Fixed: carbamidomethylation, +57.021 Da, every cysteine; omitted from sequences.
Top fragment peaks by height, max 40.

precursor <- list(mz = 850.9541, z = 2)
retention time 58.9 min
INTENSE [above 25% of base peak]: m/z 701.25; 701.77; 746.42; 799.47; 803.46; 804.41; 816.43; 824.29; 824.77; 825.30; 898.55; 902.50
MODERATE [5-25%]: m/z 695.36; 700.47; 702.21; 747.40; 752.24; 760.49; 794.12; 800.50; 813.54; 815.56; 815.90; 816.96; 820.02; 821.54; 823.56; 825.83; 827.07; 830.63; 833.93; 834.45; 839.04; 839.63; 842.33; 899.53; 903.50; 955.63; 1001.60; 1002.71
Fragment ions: 746.42 = y(7)+, 803.46 = y(8)+, 902.50 = y(9)+, 1001.60 = y(10)+, 700.47 = b(7)+, 799.47 = b(8)+, 898.55 = b(9)+, 955.63 = b(10)+, 747.40 = y(7)+ isotope, 800.50 = b(8)+ isotope, 804.41 = y(8)+ isotope, 899.53 = b(9)+ isotope, 903.50 = y(9)+ isotope, 1002.71 = y(10)+ isotope
Candidates:
#1 SAIEEGIVVGGGCALLR 90%
Molecular formula: C72H125N21O24S
Precursor mass error: +0.6 ppm
Matched intensity: 41%
Neutral mass: 1699.894 Da
Order taken from the database: S1-I7, G11-R17

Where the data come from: The material is from Arabidopsis thaliana. Proteins were subjected to digestion with trypsin. Measured on Orbitrap Fusion (CID). Fragment tolerance: 0.5 m/z.